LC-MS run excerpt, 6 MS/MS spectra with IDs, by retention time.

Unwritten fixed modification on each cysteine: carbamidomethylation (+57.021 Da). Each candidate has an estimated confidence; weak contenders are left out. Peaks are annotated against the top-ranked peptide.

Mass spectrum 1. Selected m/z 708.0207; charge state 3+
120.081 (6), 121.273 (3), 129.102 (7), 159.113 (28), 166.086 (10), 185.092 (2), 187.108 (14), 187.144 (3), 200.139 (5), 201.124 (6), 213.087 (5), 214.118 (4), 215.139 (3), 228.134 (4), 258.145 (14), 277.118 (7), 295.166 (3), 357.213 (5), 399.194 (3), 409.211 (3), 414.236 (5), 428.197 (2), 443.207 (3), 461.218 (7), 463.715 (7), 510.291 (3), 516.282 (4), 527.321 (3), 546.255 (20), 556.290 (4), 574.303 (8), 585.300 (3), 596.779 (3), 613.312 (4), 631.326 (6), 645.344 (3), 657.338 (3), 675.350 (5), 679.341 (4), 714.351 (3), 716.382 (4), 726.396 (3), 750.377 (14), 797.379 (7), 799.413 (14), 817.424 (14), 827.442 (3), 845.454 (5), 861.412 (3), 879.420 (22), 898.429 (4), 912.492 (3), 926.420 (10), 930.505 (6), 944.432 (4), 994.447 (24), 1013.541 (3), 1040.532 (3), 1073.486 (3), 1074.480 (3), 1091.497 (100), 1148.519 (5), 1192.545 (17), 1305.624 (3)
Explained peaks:
1091.497 y9
159.113 a2
994.447 y8
879.420 y7
546.255 y9²⁺
1192.545 y10
187.108 b2
258.145 b3
799.413 b8-H2O
750.377 y6
817.424 b8
166.086 y1
277.118 y2-H2O
461.218 internal KCAT
930.505 b9
120.081 immonium F
357.213 b4
213.087 internal PD
716.382 b7
613.312 b12-H2O²⁺
516.282 b10²⁺
679.341 y5
556.290 b11-NH3²⁺
596.779 y10²⁺
1305.624 y11
912.492 b9-H2O
215.139 internal TI
645.344 b6
409.211 b8²⁺
861.412 y7-H2O
1074.480 y9-NH3
187.144 internal TI-CO
1013.541 b10-H2O
1073.486 y9-H2O
185.092 internal PD-CO
Peptide call: SVAVKCATITPDEARVEEF
Reliability: confident, 99%
Runners-up: -
Calculated monoisotopic mass: 2121.0412 Da | Share of listed intensity explained: 75% | Residues the ladder does not order: S1-V2, K5-C6, R15-E18

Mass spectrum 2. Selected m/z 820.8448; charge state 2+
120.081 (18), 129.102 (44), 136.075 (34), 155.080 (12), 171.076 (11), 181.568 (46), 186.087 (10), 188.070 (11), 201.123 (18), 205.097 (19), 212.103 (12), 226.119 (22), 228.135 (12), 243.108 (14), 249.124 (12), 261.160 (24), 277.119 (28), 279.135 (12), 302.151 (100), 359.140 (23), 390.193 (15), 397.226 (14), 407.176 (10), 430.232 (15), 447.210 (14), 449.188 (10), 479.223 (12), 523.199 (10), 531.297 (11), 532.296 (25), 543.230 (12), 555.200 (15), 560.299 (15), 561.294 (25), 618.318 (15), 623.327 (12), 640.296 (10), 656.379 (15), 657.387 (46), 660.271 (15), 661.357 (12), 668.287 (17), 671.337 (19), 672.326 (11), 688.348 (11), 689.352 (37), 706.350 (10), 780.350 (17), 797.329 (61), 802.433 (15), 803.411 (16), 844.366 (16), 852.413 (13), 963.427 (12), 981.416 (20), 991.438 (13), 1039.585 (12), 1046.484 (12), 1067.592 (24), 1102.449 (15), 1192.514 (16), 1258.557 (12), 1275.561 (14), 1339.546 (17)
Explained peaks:
302.151 y2
797.329 b7
359.140 internal PNM[+15.9949]
981.416 b9
205.097 y1
668.287 b6
1339.546 b12
1192.514 b11
844.366 y7
555.200 b5
449.188 y3
Peptide call: HGDNMLEPSPNM[+15.9949]PW
Reliability: confident, 99%
Runners-up: -
Calculated monoisotopic mass: 1639.6759 Da | Share of listed intensity explained: 26% | Residues the ladder does not order: H1-M5, P8-S9, P10-N11

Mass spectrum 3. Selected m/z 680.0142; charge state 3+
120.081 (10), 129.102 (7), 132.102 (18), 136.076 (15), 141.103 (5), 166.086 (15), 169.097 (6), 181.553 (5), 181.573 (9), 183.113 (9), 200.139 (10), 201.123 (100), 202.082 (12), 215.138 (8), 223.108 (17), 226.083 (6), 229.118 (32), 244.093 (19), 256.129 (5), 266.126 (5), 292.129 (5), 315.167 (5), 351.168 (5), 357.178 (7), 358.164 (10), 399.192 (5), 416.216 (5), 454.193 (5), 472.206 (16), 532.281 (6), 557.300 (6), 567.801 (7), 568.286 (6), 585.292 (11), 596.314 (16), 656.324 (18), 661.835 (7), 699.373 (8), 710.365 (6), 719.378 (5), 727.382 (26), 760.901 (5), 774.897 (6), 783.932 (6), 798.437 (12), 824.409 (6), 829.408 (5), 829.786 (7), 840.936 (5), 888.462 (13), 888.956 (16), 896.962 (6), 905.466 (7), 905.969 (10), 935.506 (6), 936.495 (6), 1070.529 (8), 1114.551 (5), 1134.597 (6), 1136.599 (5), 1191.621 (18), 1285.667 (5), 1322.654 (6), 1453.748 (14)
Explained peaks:
201.123 a2
229.118 b2
727.382 y14²⁺
244.093 internal EN
132.102 y1
656.324 y6
888.956 b17²⁺ 13C
472.206 b4
1453.748 y14
888.462 b17²⁺
585.292 b5
905.969 y17²⁺ 13C
358.164 b3
1070.529 y10
357.178 internal LEN
905.466 y17²⁺
226.083 internal EN-H2O
896.962 y17-NH3²⁺
169.097 internal PA
557.300 a5
824.409 b15²⁺
783.932 y15²⁺
454.193 b4-H2O
256.129 internal PAS
266.126 internal HQ
840.936 y16²⁺
141.103 internal PA-CO
1285.667 y12
Peptide call: DLENLPASKDSIVHQAGML
Reliability: confident, 99%
Runners-up: -
Calculated monoisotopic mass: 2037.0201 Da | Share of listed intensity explained: 58% | Residues the ladder does not order: D1-L2, P6-A7, S8-K9, D10-V13, H14-Q15, A16-G17

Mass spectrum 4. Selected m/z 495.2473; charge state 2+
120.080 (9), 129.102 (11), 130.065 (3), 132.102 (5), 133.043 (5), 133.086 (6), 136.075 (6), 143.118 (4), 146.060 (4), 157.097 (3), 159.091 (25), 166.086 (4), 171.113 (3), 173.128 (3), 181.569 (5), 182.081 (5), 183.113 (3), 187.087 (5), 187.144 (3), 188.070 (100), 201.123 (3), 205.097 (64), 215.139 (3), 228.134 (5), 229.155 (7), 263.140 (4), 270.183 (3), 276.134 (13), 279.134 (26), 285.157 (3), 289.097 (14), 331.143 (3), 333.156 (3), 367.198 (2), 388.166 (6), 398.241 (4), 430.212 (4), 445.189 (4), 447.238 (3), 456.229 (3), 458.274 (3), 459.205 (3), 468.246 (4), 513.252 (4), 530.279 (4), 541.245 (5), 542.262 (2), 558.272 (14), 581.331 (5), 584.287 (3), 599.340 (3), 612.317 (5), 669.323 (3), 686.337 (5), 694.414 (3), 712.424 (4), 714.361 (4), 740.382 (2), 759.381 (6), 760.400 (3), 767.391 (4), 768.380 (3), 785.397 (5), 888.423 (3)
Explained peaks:
205.097 y1
159.091 immonium W
558.272 b5
276.134 y2
129.102 a2
388.166 internal CQV
133.043 immonium C(cam)
228.134 internal VGA
541.245 b5-NH3
785.397 b8
187.087 y1-H2O
530.279 a5
767.391 b8-H2O
714.361 b7
445.189 internal CQVG
430.212 b4
270.183 b3
331.143 internal GLC
459.205 internal GLCQ
157.097 b2
285.157 internal QVG
333.156 y3
768.380 b8-NH3
Peptide call: VGLCQVGAW
Reliability: confident, 99%
Runners-up: -
Calculated monoisotopic mass: 988.4800 Da | Share of listed intensity explained: 40% | Residues the ladder does not order: V1-G2

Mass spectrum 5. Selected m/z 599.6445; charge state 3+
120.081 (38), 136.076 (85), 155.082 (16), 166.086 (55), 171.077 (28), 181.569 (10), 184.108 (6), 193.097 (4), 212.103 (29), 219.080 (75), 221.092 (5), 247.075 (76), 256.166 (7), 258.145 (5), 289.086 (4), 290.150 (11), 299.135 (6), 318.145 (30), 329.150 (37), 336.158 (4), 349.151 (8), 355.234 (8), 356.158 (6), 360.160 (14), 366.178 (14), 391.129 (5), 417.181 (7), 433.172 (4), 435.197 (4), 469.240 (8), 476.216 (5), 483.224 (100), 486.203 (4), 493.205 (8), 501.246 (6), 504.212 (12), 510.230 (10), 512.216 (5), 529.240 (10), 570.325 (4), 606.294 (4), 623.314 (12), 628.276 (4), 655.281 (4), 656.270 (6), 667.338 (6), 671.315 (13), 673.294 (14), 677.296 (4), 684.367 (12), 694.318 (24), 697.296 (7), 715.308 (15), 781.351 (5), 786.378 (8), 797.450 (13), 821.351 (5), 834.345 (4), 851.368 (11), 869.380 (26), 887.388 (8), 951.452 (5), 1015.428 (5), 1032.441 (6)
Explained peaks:
166.086 y1
120.081 immonium F
869.380 y8-H2O
797.450 b7
671.315 y6
684.367 b6
887.388 y8
667.338 b6-NH3
570.325 b5
336.158 y6²⁺
435.197 y8-H2O²⁺
Peptide call: KDVNINIIDTPGHVDF
Reliability: probable, 90%
Runners-up: -
Calculated monoisotopic mass: 1795.9105 Da | Share of listed intensity explained: 18% | Residues the ladder does not order: K1-I5, D9-T10, P11-D15

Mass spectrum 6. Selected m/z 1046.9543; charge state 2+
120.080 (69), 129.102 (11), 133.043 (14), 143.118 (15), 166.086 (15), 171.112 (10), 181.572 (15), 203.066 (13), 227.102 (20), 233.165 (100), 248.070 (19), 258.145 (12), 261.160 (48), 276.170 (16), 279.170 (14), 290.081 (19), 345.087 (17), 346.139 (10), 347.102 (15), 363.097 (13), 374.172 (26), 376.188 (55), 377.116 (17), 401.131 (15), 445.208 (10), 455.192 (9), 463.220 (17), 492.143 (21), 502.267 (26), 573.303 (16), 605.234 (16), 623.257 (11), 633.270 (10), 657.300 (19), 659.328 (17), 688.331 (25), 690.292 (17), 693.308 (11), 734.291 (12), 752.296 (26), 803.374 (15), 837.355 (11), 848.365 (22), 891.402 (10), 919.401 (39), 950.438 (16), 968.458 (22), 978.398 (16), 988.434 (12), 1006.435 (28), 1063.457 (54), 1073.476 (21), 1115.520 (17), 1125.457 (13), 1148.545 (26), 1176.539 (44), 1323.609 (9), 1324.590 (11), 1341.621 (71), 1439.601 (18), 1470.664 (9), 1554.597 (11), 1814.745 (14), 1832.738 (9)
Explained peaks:
233.165 a2
1341.621 y12
120.080 immonium F
376.188 b3
261.160 b2
752.296 b6
502.267 internal PEFK
374.172 internal PEF
688.331 internal PEFKAD
968.458 y9
492.143 internal DSCE
227.102 internal EP
290.081 internal CE
248.070 internal SC
1439.601 b12
377.116 internal SCE
1115.520 y10
463.220 b4
345.087 internal DSC-H2O
605.234 b5-H2O
573.303 internal PEFKA
978.398 b8
276.170 internal FK
950.438 y9-H2O
166.086 y1
347.102 internal ADC
143.118 internal GI-CO
133.043 immonium C(cam)
1814.745 b16
279.170 y2
363.097 internal DSC
203.066 internal DS
1125.457 b9
258.145 internal SGI
734.291 b6-H2O
623.257 b5
1324.590 b11
445.208 b4-H2O
171.112 internal GI
1470.664 y13
1832.738 y16
1323.609 y12-H2O
Peptide call: FLDSCEPEFKADCASGIF
Reliability: confident, 99%
Runners-up: -
Calculated monoisotopic mass: 2091.8918 Da | Share of listed intensity explained: 69% | Residues the ladder does not order: F1-L2, P7-E8, K10-A11, C13-G16

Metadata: Material from Homo sapiens was analysed. The study determines cryo-EM structures of assembled TDP-43 filaments from prefrontal cortex of individuals with type A FTLD-TDP. Mass spectrometry of the sarkosyl-insoluble, pronase-treated filament fraction was used to identify post-translational modifications of assembled TDP-43. The two runs are STAGE-tip fractions of chymotryptic digests; there is no control group. enzyme=chymotrypsin. Instrument: Orbitrap Eclipse, HCD.